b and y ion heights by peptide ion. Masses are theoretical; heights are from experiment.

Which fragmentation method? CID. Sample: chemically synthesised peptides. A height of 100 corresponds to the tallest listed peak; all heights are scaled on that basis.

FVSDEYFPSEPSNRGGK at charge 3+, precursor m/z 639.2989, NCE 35
* 247.144/7 "b2"
* 334.176/1 "b3"
* 358.196/2 "y7++"
* 514.760/4 "y10++"
* 588.294/3 "y11++"
* 669.826/4 "y12++"
* 715.385/2 "y7"
* 734.347/6 "y13++"
* 791.860/7 "y14++"
* 828.370/1 "b14++"
* 835.376/100 "y15++"
* 884.910/2 "y16++"
* 885.392/2 "b16++"

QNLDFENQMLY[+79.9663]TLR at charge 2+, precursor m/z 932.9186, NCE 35
* 288.203/4 "y2"
* 356.193/4 "b3"
* 389.251/42 "y3"
* 471.220/24 "b4"
* 502.735/5 "y7++"
* 559.757/2 "y8++"
* 618.288/9 "b5"
* 632.280/100 "y4"
* 697.812/22 "y10++"
* 745.364/60 "y5"
* 747.331/24 "b6"
* 755.326/12 "y11++"
* 811.868/37 "y12++"
* 861.374/18 "b7"
* 868.889/56 "y13++"
* 876.405/99 "y6"
* 989.432/5 "b8"
* 1004.464/18 "y7"
* 1118.506/100 "y8"
* 1120.473/9 "b9"
* 1233.557/13 "b10"
* 1247.549/30 "y9"
* 1394.617/32 "y10"
* 1476.587/9 "b11"
* 1509.644/20 "y11"
* 1577.634/2 "b12"
* 1622.728/17 "y12"
* 1690.718/3 "b13"

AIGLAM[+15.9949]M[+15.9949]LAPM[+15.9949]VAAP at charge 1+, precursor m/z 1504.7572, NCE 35
* 601.301/4 "y6"
* 672.339/1 "y7"
* 720.342/4 "b7"
* 833.426/5 "b8"
* 904.463/28 "b9"
* 1001.516/4 "b10"
* 1148.551/3 "b11"
* 1247.620/14 "b12"
* 1318.657/24 "b13"
* 1320.636/3 "y13"
* 1389.694/100 "b14"

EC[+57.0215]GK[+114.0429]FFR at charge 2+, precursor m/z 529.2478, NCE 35
* 175.119/21 "y1"
* 290.081/8 "b2"
* 295.124/13 "b4++"
* 322.187/43 "y2"
* 347.102/1 "b3"
* 356.200/7 "y4++"
* 368.658/1 "b5++"
* 384.711/16 "y5++"
* 442.192/4 "b6++"
* 464.727/20 "y6++"
* 469.256/100 "y3"
* 589.240/6 "b4"
* 711.394/8 "y4"
* 736.308/4 "b5"
* 768.415/37 "y5"
* 883.377/5 "b6"
* 928.446/2 "y6"

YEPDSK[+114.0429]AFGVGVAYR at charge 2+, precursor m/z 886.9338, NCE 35
* 338.182/1 "y2"
* 409.219/4 "y3"
* 565.309/12 "y5"
* 634.841/3 "y11++"
* 664.378/2 "y6"
* 721.399/11 "y7"
* 740.881/100 "y13++"
* 834.363/2 "b6"
* 868.468/13 "y8"
* 905.400/1 "b7"
* 939.505/9 "y9"
* 1052.468/4 "b8"
* 1181.643/2 "y10"
* 1208.558/5 "b10"
* 1268.675/3 "y11"
* 1364.648/3 "b12"
* 1435.685/1 "b13"
* 1480.754/2 "y13"

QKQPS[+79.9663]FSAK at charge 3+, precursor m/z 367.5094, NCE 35
* 109.579/1 "y2++"
* 129.084/9 "b2++"
* 147.113/5 "y1"
* 193.113/4 "b3++"
* 218.150/9 "y2"
* 241.640/2 "b4++"
* 257.161/2 "b2"
* 305.182/4 "y3"
* 310.128/6 "y5++"
* 325.139/14 "b5++"
* 358.654/100 "y6++"
* 385.219/40 "b3"
* 398.673/2 "b6++"
* 422.684/3 "y7++"
* 442.189/6 "b7++"
* 452.250/10 "y4"
* 477.708/7 "b8++"
* 482.272/1 "b4"
* 486.731/14 "y8++"
* 619.249/3 "y5"
* 649.271/3 "b5"
* 716.302/4 "y6"

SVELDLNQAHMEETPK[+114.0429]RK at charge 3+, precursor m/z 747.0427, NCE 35
* 316.150/15 "b3"
* 321.706/3 "y4++"
* 372.230/13 "y5++"
* 429.234/8 "b4"
* 436.751/6 "y6++"
* 501.272/6 "y7++"
* 544.261/8 "b5"
* 545.352/4 "y3"
* 554.275/4 "b10++"
* 566.793/12 "y8++"
* 619.795/2 "b11++"
* 635.322/19 "y9++"
* 642.405/41 "y4"
* 657.345/8 "b6"
* 670.841/17 "y10++"
* 684.317/3 "b12++"
* 734.870/23 "y11++"
* 771.388/2 "b7"
* 791.891/49 "y12++"
* 799.362/2 "b14++"
* 847.888/3 "b15++"
* 848.433/52 "y13++"
* 872.495/4 "y6"
* 899.447/3 "b8"
* 905.947/94 "y14++"
* 962.489/79 "y15++"
* 970.484/5 "b9"
* 1001.537/4 "y7"
* 1027.010/100 "y16++"
* 1047.008/3 "b17++"
* 1076.544/1 "y17++"
* 1107.543/2 "b10"
* 1132.578/1 "y8"
* 1367.626/2 "b12"

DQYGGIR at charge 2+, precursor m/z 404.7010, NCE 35
* 175.119/7 "y1"
* 244.093/60 "b2"
* 288.203/1 "y2"
* 345.224/5 "y3"
* 347.188/2 "y6++"
* 464.178/2 "b4"
* 565.309/100 "y5"
* 634.283/2 "b6"

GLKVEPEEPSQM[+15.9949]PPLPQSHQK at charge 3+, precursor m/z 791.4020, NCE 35
* 299.208/2 "b3"
* 362.690/3 "y6++"
* 398.276/13 "b4"
* 412.230/2 "y3"
* 467.759/2 "y8++"
* 490.258/2 "b9++"
* 499.262/4 "y4"
* 516.285/53 "y9++"
* 527.319/28 "b5"
* 533.774/2 "b10++"
* 589.803/9 "y10++"
* 597.804/4 "b11++"
* 624.372/3 "b6"
* 627.321/2 "y5"
* 653.832/2 "y11++"
* 671.321/23 "b12++"
* 697.348/2 "y12++"
* 719.848/4 "b13++"
* 724.374/34 "y6"
* 745.875/52 "y13++"
* 753.414/6 "b7"
* 768.374/8 "b14++"
* 810.396/6 "y14++"
* 824.916/7 "b15++"
* 837.458/3 "y7"
* 873.443/1 "b16++"
* 874.917/2 "y15++"
* 882.457/28 "b8"
* 923.444/100 "y16++"
* 934.510/15 "y8"
* 937.472/2 "b17++"
* 979.509/30 "b9"
* 980.988/3 "b18++"
* 987.965/29 "y17++"
* 1031.563/77 "y9"
* 1037.499/55 "y18++"
* 1049.517/8 "b19++"
* 1066.542/3 "b10"
* 1101.547/5 "y19++"
* 1113.547/6 "b20++"
* 1178.599/7 "y10"
* 1194.600/8 "b11"
* 1341.635/18 "b12"
* 1490.742/1 "y13"

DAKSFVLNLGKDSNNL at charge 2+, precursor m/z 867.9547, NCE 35
* 315.166/2 "b3"
* 360.188/1 "y3"
* 402.198/4 "b4"
* 430.727/4 "y8++"
* 447.220/5 "y4"
* 487.749/4 "y9++"
* 494.777/2 "b9++"
* 523.287/2 "b10++"
* 544.291/4 "y10++"
* 549.267/8 "b5"
* 562.247/4 "y5"
* 587.335/2 "b11++"
* 593.825/2 "y11++"
* 644.848/6 "b12++"
* 648.335/28 "b6"
* 667.359/2 "y12++"
* 688.364/5 "b13++"
* 690.342/12 "y6"
* 710.875/4 "y13++"
* 745.386/48 "b14++"
* 747.363/48 "y7"
* 761.419/29 "b7"
* 774.923/19 "y14++"
* 802.407/100 "b15++"
* 810.441/62 "y15++"
* 860.447/36 "y8"
* 875.462/4 "b8"

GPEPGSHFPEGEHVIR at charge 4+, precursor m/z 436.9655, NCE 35
* 155.081/5 "b2"
* 262.669/1 "y4++"
* 284.124/7 "b3"
* 312.835/1 "y8+++"
* 355.701/3 "y6++"
* 361.858/1 "y9+++"
* 387.271/2 "y3"
* 405.182/2 "b8++"
* 455.562/4 "y12+++"
* 468.749/8 "y8++"
* 487.913/100 "y13+++"
* 518.230/1 "b10++"
* 525.230/38 "b6"
* 530.927/6 "y14+++"
* 542.283/4 "y9++"

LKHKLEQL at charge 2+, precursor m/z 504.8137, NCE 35
* 242.186/35 "b2"
* 260.160/5 "y2"
* 375.237/2 "b6++"
* 379.245/4 "b3"
* 384.224/14 "y6++"
* 389.203/2 "y3"
* 439.266/57 "b7++"
* 448.272/30 "y7++"
* 620.424/5 "b5"
* 630.382/13 "y5"
* 749.467/12 "b6"
* 767.441/100 "y6"
* 895.536/1 "y7"

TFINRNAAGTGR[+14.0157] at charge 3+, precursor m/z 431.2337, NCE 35
* 246.156/1 "y2"
* 249.123/17 "b2"
* 316.679/1 "b5++"
* 347.204/2 "y3"
* 362.207/2 "b3"
* 373.701/2 "b6++"
* 404.225/25 "y4"
* 408.725/1 "y8++"
* 409.219/12 "b7++"
* 444.738/9 "b8++"
* 465.747/16 "y9++"
* 473.249/1 "b9++"
* 475.262/13 "y5"
* 476.250/2 "b4"
* 522.289/100 "y10++"
* 546.299/2 "y6"
* 595.823/2 "y11++"

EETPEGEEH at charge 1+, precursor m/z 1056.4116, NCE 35
* 414.162/3 "y3"
* 471.183/21 "y4"
* 600.226/5 "y5"
* 643.257/9 "b6"
* 697.279/100 "y6"
* 772.300/12 "b7"
* 798.326/63 "y7"
* 901.342/29 "b8"
* 927.369/8 "y8"